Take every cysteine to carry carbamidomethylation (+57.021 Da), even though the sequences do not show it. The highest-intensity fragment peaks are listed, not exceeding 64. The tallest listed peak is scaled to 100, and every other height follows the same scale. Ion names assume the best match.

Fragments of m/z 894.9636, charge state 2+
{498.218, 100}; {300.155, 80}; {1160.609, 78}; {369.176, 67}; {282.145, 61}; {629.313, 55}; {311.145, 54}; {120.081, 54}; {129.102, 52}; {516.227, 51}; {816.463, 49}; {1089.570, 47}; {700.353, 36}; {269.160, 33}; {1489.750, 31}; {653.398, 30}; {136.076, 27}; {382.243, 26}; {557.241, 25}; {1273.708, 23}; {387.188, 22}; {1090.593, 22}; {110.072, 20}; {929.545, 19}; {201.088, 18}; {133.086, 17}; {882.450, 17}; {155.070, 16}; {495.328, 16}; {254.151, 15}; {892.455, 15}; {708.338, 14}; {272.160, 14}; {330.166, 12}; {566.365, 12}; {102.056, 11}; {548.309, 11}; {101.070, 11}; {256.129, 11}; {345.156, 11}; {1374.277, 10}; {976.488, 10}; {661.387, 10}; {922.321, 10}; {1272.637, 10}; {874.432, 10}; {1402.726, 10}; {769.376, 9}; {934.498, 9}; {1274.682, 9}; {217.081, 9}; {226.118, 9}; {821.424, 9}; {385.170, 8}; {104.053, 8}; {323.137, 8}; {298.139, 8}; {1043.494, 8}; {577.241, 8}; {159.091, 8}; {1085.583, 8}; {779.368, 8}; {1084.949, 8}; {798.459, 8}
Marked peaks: 498.218 (b(5)-H2O); 300.155 (b(3)); 1160.609 (y(10)); 369.176 (b(4)-H2O); 282.145 (b(3)-H2O); 629.313 (b(6)); 516.227 (b(5)); 816.463 (y(7)); 1089.570 (y(9)); 700.353 (b(7)); 269.160 (y(2)); 1489.750 (y(13)); 653.398 (y(6)); 136.076 (Y immonium); 382.243 (y(3)); 1273.708 (y(11)); 387.188 (b(4)); 110.072 (H immonium); 929.545 (y(8)); 201.088 (b(2)); 495.328 (y(4)); 272.160 (a(3)); 330.166 (SEL internal); 566.365 (y(5)); 102.056 (E immonium); 345.156 (LAC internal); 1402.726 (y(12)); 217.081 (SE internal); 798.459 (y(7)-H2O)
Likeliest peptide: (+42.01)-ASVSELACIYSALILH 99%
PTMs: acetylation on the N-terminus | Elemental formula: C80H129N19O25S | Calculated mass: 1787.9128 Da | Precursor mass error: -0.1 ppm | Cleavages seen: 13 of 15 | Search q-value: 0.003 | Protein's organism: Homo sapiens | Precursor neutral mass: 1787.913 Da | Order not shown by the fragments: A1-S2, L15-H16

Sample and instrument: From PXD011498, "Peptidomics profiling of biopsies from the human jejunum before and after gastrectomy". Source organism: Homo sapiens. Conditions of this sample: material: jejunum biopsy tissue; extract: peptides, guanidine HCl homogenate, acetonitrile precipitation, HLB solid phase extraction, reduced and alkylated. Protease treatment was omitted before the peptides were measured. The peptides were measured on Q Exactive.